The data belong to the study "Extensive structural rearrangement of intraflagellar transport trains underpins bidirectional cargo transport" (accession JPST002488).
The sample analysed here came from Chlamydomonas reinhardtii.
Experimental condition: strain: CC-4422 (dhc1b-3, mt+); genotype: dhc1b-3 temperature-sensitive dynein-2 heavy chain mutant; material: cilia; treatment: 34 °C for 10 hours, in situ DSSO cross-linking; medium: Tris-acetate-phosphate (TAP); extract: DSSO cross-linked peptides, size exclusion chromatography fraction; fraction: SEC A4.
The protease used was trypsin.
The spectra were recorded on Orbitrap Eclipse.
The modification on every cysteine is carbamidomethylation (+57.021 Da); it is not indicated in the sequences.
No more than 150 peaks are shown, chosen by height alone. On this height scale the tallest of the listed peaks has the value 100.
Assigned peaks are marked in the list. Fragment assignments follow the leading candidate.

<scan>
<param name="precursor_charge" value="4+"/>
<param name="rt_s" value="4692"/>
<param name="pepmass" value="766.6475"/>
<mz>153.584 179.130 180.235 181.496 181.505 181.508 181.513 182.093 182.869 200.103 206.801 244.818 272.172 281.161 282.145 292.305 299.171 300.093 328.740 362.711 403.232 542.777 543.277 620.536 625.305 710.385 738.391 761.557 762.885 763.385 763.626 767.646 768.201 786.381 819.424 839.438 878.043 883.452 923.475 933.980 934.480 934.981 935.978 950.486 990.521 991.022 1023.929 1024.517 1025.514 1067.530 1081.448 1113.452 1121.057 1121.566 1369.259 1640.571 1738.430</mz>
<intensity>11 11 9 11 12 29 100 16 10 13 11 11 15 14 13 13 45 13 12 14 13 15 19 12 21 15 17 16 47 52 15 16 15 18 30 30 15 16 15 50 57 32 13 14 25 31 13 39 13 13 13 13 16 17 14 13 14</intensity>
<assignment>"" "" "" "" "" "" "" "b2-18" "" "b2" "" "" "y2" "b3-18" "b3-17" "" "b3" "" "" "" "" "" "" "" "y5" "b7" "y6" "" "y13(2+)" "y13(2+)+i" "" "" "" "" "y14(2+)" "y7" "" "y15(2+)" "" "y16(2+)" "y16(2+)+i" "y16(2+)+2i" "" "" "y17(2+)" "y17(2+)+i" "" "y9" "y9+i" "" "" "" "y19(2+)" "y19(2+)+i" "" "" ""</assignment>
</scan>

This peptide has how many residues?
Peptide length = 27 residues.

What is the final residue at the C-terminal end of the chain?
Arginine, symbol R.

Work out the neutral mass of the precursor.
The neutral mass is 3062.561 Da, from (m/z − 1.00728) × 4.

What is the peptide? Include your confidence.
QAVPVTNLNM[Oxidation]ITQLCNLLNATITDHPR, probability 0.99

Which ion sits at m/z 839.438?
m/z 839.438 is y7: the last 7 residues (TITDHPR), charge 1+.

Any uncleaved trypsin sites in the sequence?
No missed cleavages.